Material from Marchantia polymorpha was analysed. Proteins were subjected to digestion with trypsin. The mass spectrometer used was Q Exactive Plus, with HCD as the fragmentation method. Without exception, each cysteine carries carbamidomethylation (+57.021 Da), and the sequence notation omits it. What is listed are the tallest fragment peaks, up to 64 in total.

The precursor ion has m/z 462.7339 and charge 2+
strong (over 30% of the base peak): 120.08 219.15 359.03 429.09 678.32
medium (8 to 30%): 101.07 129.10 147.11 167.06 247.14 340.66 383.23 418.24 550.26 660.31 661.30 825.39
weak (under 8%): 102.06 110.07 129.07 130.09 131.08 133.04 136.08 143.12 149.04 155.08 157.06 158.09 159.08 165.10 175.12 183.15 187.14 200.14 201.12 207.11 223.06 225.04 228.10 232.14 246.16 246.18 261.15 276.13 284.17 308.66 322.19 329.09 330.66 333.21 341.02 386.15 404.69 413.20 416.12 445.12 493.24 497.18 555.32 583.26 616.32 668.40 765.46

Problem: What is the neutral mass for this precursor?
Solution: Multiplying (m/z − 1.00728) by 2 gives a neutral mass of 923.453 Da.

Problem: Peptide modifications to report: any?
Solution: No, there is none to report.

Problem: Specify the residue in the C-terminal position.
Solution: K (lysine).

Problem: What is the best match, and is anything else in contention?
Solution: VFQGCSVK
Conf.: 99%

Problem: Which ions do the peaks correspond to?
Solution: 101.07 [Imm-Q], 120.08 [Imm-F], 129.10 [y1-H2O], 130.09 [y1-NH3], 133.04 [Imm-C(cam)], 147.11 [y1], 219.15 [a2], 246.18 [y2], 247.14 [b2], 276.13 [internal FQ], 330.66 [y6-H2O²⁺], 333.21 [y3], 404.69 [y7-NH3²⁺], 413.20 [y7²⁺], 493.24 [y4], 550.26 [y5], 660.31 [y6-H2O], 661.30 [y6-NH3], 678.32 [y6], 825.39 [y7]

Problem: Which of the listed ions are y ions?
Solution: y1, y2, y3, y4, y5, y6 and y7.

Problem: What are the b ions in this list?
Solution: b2.

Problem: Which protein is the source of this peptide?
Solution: Protein MEMO1 (AXG93_1864s1430, A0A176WR62), residues 193 to 200; number of other genes with the same peptide: 1.

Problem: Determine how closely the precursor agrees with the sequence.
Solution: The error is -0.3 ppm relative to the theoretical m/z of 462.7340.